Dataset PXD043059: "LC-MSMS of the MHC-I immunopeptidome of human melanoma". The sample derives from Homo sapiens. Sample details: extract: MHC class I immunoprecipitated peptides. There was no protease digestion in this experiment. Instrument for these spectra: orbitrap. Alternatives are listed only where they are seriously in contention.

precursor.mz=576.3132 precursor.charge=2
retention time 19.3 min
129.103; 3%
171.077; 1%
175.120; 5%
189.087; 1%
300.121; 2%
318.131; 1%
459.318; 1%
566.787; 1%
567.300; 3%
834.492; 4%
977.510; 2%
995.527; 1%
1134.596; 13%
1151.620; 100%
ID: STEFVEKRR (prob. 90%)
Chemical formula: C49H82N16O16; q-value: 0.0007; Source protein: Sorting nexin-2 (SNX2, O60749); Measured neutral mass: 1150.612 Da; Residues the ladder does not order: S1-T2, F4-E6, K7-R8
Labelled peaks:
b2-H2O: 171.077
y1: 175.120
b2: 189.087
b3-H2O: 300.121
b3: 318.131
y3: 459.318
y6: 834.492
b8: 977.510
p: 1151.620